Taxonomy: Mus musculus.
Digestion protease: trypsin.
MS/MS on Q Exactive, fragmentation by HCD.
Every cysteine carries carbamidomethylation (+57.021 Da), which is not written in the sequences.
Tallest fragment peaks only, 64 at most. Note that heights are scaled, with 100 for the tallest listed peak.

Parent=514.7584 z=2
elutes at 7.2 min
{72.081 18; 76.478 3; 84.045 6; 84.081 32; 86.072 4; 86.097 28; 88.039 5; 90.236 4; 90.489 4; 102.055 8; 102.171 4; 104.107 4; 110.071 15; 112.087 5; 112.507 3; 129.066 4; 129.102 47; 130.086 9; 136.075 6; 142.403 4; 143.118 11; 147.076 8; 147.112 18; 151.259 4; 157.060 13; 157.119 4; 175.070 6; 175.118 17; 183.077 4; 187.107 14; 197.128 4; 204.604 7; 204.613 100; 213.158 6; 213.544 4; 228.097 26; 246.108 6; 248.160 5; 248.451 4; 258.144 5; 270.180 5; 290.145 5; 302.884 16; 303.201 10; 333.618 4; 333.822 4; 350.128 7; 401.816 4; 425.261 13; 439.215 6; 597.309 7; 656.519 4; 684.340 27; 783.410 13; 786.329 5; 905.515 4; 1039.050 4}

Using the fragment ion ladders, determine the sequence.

Precursor neutral mass is 1027.502 Da (m/z 514.7584, charge state 2+).

y-ion series, C-terminus onward, starting at 19.018 (water plus a proton):
y1 175.118: +156.100 = R
y3 425.261: +250.143 = perhaps H + L/I (order unknown)
y5 597.309: +172.048 = perhaps D + G (order unknown)
y6 684.340: +87.031 = S
y7 783.410: +99.070 = V
Remainder from the last y ion to MH+: 245.10 = perhaps M + N (order unknown)

Take a proton (1.007) as the start and read the b series from the N-terminus:
b2 175.070: +174.063 = perhaps S + S
b3 246.108: +71.038 = A

Reading, N- to C-terminus: [gap 174.063]AVS[gap 172.048][gap 250.143]R (unresolved stretches are given as masses).

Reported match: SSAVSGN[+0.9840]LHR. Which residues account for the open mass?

Gap 174.063 -> SS (174.064)
Gap 172.048 -> GN[+0.9840] (172.048)
Gap 250.143 -> LH (250.143)
Calculated mass 1027.505 Da; observed 1027.502 Da.

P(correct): 98%
Assigned peaks: 72.08 [immonium V]; 86.10 [immonium L/I]; 110.07 [immonium H]; 112.09 [immonium R-NH3]; 147.08 [a2]; 157.06 [b2-H2O]; 175.07 [b2]; 175.12 [y1]; 228.10 [b3-H2O]; 246.11 [b3]; 258.14 [SAV internal]; 425.26 [y3]; 597.31 [y5]; 684.34 [y6]; 783.41 [y7]